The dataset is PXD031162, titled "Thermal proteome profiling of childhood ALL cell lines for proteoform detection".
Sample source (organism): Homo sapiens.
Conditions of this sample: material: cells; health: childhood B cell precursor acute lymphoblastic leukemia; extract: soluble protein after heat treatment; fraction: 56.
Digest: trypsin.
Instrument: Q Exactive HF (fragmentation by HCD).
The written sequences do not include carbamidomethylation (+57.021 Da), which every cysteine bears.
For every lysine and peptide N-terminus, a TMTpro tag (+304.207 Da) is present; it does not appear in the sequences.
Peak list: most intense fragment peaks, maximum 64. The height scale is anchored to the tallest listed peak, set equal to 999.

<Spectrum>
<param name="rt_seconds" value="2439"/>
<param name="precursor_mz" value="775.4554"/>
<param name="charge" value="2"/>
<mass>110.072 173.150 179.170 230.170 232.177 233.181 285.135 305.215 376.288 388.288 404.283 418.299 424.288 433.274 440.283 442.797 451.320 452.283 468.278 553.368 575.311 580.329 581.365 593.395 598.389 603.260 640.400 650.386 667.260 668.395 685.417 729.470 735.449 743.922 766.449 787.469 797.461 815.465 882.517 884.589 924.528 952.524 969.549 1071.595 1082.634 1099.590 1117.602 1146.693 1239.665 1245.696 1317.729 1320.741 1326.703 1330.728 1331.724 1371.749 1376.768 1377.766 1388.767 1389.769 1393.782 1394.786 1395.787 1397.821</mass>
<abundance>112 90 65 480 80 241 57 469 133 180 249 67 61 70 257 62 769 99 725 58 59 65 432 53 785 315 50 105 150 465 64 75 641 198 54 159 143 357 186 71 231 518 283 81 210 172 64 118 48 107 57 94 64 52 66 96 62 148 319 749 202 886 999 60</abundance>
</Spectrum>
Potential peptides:
#1 YLSFHFK (secure, 99%)
Mods: only the fixed ones
Elemental formula: C64[13C]14H114N12[15N]4O16
Precursor mass error: +0.8 ppm
Explained intensity: 50%
Bond coverage: 6 of 6
From protein: Biliverdin reductase A (BLVRA, P53004)
Protein positions: 228-234
Taxon: Homo sapiens
Neutral mass: 1548.896 Da
Explained peaks: 110.072 [imm. H], 285.135 [internal FH], 305.215 [whole tag], 440.283 [a1], 451.320 [y1], 468.278 [b1], 553.368 [a2], 581.365 [b2], 598.389 [y2], 640.400 [a3], 650.386 [b3-H2O], 668.395 [b3], 735.449 [y3], 766.449 [prec-H2O++], 787.469 [a4], 815.465 [b4], 882.517 [y4], 924.528 [a5], 952.524 [b5], 969.549 [y5], 1071.595 [a6], 1082.634 [y6], 1099.590 [b6]